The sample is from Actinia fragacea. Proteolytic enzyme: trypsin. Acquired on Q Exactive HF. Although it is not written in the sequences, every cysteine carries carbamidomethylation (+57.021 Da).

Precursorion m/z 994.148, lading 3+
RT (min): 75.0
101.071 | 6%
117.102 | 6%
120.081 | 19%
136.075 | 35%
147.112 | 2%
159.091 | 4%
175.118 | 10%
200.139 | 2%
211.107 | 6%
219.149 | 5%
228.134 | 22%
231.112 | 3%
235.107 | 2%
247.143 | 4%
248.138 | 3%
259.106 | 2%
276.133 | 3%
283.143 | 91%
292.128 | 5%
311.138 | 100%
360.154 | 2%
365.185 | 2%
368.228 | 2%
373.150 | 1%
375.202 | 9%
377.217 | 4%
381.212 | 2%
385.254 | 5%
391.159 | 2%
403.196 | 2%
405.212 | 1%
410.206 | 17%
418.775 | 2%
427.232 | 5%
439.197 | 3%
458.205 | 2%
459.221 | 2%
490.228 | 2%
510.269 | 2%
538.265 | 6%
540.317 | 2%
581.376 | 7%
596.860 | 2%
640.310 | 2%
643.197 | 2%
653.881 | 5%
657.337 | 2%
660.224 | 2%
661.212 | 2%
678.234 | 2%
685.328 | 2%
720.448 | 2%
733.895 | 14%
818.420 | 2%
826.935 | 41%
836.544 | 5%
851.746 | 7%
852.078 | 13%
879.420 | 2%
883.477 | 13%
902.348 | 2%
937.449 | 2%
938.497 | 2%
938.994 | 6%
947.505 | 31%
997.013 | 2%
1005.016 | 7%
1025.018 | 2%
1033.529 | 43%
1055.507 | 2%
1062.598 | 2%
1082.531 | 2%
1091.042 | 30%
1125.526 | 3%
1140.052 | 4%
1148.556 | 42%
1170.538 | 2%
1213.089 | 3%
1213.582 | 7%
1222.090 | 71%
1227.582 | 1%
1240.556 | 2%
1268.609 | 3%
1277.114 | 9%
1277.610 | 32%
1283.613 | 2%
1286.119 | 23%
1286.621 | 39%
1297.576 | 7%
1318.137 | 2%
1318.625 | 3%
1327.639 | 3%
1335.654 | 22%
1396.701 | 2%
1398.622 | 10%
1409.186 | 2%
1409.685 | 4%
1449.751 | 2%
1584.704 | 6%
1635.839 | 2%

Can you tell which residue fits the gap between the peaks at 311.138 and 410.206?
Delta = 99.068; match: valine (V) (residue mass 99.068).

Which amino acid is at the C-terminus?
Arginine, R.

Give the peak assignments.
mz,ion
101.071,imm(Q)
120.081,imm(F)
136.075,imm(Y)
159.091,imm(W)
175.118,y1
200.139,internal-VQ-CO
219.149,internal-FV-CO
228.134,internal-VQ
247.143,internal-FV
248.138,internal-QF-CO
276.133,internal-QF
283.143,a2
311.138,b2
368.228,y3-NH3
375.202,internal-FVQ
385.254,y3
391.159,internal-QFD
410.206,b3
418.775,y7²⁺
490.228,internal-VQFD
510.269,a4
538.265,b4
540.317,y9²⁺
581.376,y5
596.860,y10²⁺
653.881,y11²⁺
657.337,a5
685.328,b5
720.448,y6-NH3
733.895,y12²⁺
818.420,y13-NH3²⁺
826.935,y13²⁺
836.544,y7
883.477,y14²⁺
938.497,y15-H2O²⁺
938.994,y15-NH3²⁺
947.505,y15²⁺
1005.016,y16²⁺
1025.018,y17-NH3²⁺
1033.529,y17²⁺
1062.598,y9-NH3
1082.531,y18-NH3²⁺
1091.042,y18²⁺
1140.052,y19-NH3²⁺
1148.556,y19²⁺
1213.089,y20-H2O²⁺
1213.582,y20-NH3²⁺
1222.090,y20²⁺
1240.556,b20-NH3²⁺
1277.114,y21-H2O²⁺
1277.610,y21-NH3²⁺
1286.119,y21²⁺
1286.621,y21²⁺ iso1
1335.654,y22²⁺
1409.186,y23²⁺
1409.685,y23²⁺ iso1
1449.751,y12-NH3
1635.839,y13-NH3

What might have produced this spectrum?
1. YFVQFDDGDQIWCNLNEVRPVPLR (near certain)

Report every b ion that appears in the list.
b2, b3, b4 and b5.